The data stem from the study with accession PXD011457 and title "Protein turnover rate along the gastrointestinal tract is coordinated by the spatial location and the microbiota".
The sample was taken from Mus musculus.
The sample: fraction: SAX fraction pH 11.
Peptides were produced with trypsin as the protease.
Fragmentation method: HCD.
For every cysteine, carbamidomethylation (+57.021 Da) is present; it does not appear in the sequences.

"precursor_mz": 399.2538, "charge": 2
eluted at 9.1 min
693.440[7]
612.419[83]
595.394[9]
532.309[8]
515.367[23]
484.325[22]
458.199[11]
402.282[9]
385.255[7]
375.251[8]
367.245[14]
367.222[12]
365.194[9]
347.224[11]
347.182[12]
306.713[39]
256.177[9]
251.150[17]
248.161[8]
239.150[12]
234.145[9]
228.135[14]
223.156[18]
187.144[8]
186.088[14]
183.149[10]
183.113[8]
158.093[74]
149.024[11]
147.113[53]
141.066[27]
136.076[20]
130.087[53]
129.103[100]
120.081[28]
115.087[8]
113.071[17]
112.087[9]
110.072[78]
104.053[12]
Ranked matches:
#1 NAPLRVK (very likely)
PTMs: none
Formula: C35H64N12O9
Precursor mass error: +1.4 ppm
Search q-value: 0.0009
Protein match: Rho guanine nucleotide exchange factor 11 (Arhgef11, Q68FM7)
Position in protein: 412-418
Species: Mus musculus
Observed mass: 796.493 Da
Residues whose order the peaks leave open: N1-A2, R5-V6
Assigned peaks:
693.440[7] "none"
612.419[83] "y5+"
595.394[9] "y5-NH3+"
532.309[8] "none"
515.367[23] "y4+"
484.325[22] "none"
458.199[11] "none"
402.282[9] "y3+"
385.255[7] "y3-NH3+"
375.251[8] "none"
367.245[14] "internal PLR"
367.222[12] "none"
365.194[9] "none"
347.224[11] "none"
347.182[12] "none"
306.713[39] "y5++"
256.177[9] "internal RV"
251.150[17] "none"
248.161[8] "none"
239.150[12] "none"
234.145[9] "none"
228.135[14] "none"
223.156[18] "none"
187.144[8] "none"
186.088[14] "b2+"
183.149[10] "none"
183.113[8] "none"
158.093[74] "a2+"
149.024[11] "none"
147.113[53] "y1+"
141.066[27] "none"
136.076[20] "none"
130.087[53] "y1-NH3+"
129.103[100] "y1-H2O+"
120.081[28] "none"
115.087[8] "none"
113.071[17] "none"
112.087[9] "R-NH3 immonium"
110.072[78] "none"
104.053[12] "none"